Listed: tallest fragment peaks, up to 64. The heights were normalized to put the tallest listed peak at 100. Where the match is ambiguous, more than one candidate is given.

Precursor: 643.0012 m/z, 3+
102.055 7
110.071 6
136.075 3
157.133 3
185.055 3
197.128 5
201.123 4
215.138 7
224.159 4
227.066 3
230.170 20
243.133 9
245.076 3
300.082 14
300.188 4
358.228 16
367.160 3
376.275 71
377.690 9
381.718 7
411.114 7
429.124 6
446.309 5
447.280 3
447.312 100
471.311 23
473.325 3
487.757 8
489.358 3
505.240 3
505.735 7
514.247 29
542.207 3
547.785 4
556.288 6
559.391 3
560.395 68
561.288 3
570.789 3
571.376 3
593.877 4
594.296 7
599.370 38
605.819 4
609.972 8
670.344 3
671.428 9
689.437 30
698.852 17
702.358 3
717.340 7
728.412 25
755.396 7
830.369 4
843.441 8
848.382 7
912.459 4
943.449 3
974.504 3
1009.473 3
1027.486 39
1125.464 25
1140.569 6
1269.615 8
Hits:
* [TMT6plex]-QLQEDS[Phospho]DLELAK[TMT6plex] - 99%
Modified residues: a TMT 6/10/11-plex tag on the N-terminus, phosphorylation on S6 and a TMT 6/10/11-plex tag on K12
Elemental formula: C74[13C]8H138N17[15N]2O31P
Precursor error: +3.4 ppm
Matched intensity: 69%
Bond coverage: 10 of 11
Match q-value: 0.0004
Protein: Eukaryotic translation initiation factor 3 subunit J-A (eif3ja, Q7SXU0)
Protein positions: 112-123
Peaks accounted for:
102.055 7 immonium E
110.071 6 none
136.075 3 none
157.133 3 none
185.055 3 none
197.128 5 none
201.123 4 none
215.138 7 int(LE-CO)
224.159 4 y2++
227.066 3 int(ED-H2O)
230.170 20 whole tag
243.133 9 int(LE)
245.076 3 int(ED)
300.082 14 none
300.188 4 none
358.228 16 b1
367.160 3 none
376.275 71 y1
377.690 9 none
381.718 7 none
411.114 7 none
429.124 6 none
446.309 5 none
447.280 3 none
447.312 100 y2
471.311 23 b2
473.325 3 none
487.757 8 none
489.358 3 none
505.240 3 none
505.735 7 none
514.247 29 none
542.207 3 none
547.785 4 none
556.288 6 none
559.391 3 none
560.395 68 y3
561.288 3 none
570.789 3 none
571.376 3 a3
593.877 4 none
594.296 7 none
599.370 38 b3
605.819 4 none
609.972 8 none
670.344 3 none
671.428 9 y4-H2O
689.437 30 y4
698.852 17 none
702.358 3 none
717.340 7 none
728.412 25 b4
755.396 7 none
830.369 4 none
843.441 8 b5
848.382 7 none
912.459 4 b6-H3PO4
943.449 3 none
974.504 3 none
1009.473 3 none
1027.486 39 b7-H3PO4
1125.464 25 b7
1140.569 6 b8-H3PO4
1269.615 8 b9-H3PO4

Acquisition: Organism of origin: Danio rerio. The sample: material: liver; extract: IMAC phosphopeptide enrichment; tmt mix: wild type and elovl6 knockout livers. Protease used: trypsin. Tandem mass spectra were obtained on Q Exactive Plus by means of HCD fragmentation.